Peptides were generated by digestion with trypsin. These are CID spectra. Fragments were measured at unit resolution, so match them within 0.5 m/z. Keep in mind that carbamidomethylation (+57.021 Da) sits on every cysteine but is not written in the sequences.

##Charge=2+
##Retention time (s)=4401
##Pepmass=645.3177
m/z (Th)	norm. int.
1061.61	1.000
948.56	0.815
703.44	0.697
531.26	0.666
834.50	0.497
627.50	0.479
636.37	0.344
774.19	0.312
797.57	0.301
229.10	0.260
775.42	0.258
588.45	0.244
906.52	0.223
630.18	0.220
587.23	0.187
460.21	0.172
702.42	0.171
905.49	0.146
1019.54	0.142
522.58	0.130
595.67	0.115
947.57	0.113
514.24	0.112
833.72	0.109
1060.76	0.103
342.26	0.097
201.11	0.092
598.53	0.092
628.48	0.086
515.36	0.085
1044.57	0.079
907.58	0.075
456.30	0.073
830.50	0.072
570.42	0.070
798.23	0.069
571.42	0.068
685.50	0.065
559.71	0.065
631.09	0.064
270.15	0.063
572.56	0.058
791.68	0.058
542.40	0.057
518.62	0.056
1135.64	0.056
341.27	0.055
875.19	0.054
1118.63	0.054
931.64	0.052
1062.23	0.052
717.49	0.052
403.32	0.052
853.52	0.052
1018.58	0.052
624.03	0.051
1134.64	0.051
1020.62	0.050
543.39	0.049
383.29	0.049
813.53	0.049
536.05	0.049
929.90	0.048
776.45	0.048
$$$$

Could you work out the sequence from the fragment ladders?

Precursor: m/z 645.3177; charge: 2+; neutral mass: 1288.621 Da.

y series from the C-terminal end, starting value H2O + H+ (19.018):
y? 403.32: +384.30 = residues left unassigned
y? 460.21: +56.89 = G
y? 588.45: +128.24 = K/Q
y? 703.44: +114.99 = D
y? 834.50: +131.06 = M
y? 948.56: +114.06 = N
y? 1061.61: +113.05 = L/I
Last y ion to whole peptide (MH+): 228.02 = tentatively D + L/I, or E + V, or M + P, or N + N, order unknown

Take a proton (1.007) as the start and read the b series from the N-terminus:
b2 229.10: +228.09 = tentatively D + L/I, or E + V, or M + P, or N + N, order unknown
b3 342.26: +113.16 = L/I
b4 456.30: +114.04 = N
b6 702.42: +246.12 = tentatively D + M, or F + V, or M(+15.99) + V, order unknown
b7 830.50: +128.08 = K/Q
b? 1135.64: +305.14 = residues left unassigned
Delta mass, final b ion to full peptide (MH+ minus water): 135.98 = residues left unassigned

Given the precursor mass, the b ion at 1135.64 and the y ion at 403.32 break bonds that are 248.32 apart: tentatively F + T, or M(+15.99) + T, order unknown

The steps fix [gap 228.09]LNMD(K/Q)G[gap 248.32][gap 135.98], where a mass stands for residues that they leave open. Each L may be isoleucine.

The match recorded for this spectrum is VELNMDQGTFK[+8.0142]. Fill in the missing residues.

VE weighs 228.111, for the gap of 228.09.
TF weighs 248.116, for the gap of 248.32.
K[+8.0142] weighs 136.109, for the gap of 135.98.
Its calculated mass is 1288.621 Da, and the precursor gives 1288.621.

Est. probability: 99%
Interpreted peaks:
1061.61: y9
948.56: y8
703.44: y6
531.26: y9^2+
834.50: y7
636.37: p-H2O^2+
229.10: b2
588.45: y5
460.21: y4
702.42: b6
522.58: y9-H2O^2+
342.26: b3
201.11: a2
1044.57: y9-NH3
456.30: b4
830.50: b7
1135.64: b10
1118.63: b10-NH3
403.32: y3
813.53: b7-NH3